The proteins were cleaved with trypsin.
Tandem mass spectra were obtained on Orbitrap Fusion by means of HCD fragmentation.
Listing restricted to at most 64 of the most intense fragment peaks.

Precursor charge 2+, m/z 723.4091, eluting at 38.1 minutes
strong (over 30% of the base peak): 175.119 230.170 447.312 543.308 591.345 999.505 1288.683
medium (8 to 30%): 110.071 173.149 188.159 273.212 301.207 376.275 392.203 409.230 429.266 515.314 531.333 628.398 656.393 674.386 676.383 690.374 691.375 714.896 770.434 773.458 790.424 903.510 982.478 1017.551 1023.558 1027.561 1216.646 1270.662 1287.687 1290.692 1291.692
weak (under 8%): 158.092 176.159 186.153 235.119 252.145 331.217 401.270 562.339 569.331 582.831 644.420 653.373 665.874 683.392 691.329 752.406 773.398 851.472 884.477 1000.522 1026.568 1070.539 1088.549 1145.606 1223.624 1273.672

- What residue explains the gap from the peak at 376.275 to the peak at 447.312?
  Between the peaks lies a gap of 71.037, matching alanine (A), for which the residue mass is 71.037.

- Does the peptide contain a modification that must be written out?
  Affirmative: a TMT 6/10/11-plex tag on the N-terminus and a TMT 6/10/11-plex tag on K9.

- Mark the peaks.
  376.275: y1 +K[TMT6plex]
447.312: y2 +A
562.339: y3 +D
676.383: y4 +N
790.424: y5 +N
903.510: y6 +L
1017.551: y7 +N
1145.606: y8 +Q
301.207: b1 +[TMT6plex]-A
429.266: b2 +Q
543.308: b3 +N
656.393: b4 +L
770.434: b5 +N
884.477: b6 +N
999.505: b7 +D
1070.539: b8 +A
773.398: y5-17
1000.522: y7-17
982.478: b7-17
273.212: a1
401.270: a2
515.314: a3
628.398: a4
714.896: precursor-17^2
230.170: intact tag

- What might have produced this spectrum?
  [TMT6plex]-AQNLNNDAK[TMT6plex]
How sure: 99%

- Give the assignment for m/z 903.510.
  Assignment for m/z 903.510: y6, i.e. the last 6 residues (LNNDAK), charge 1+.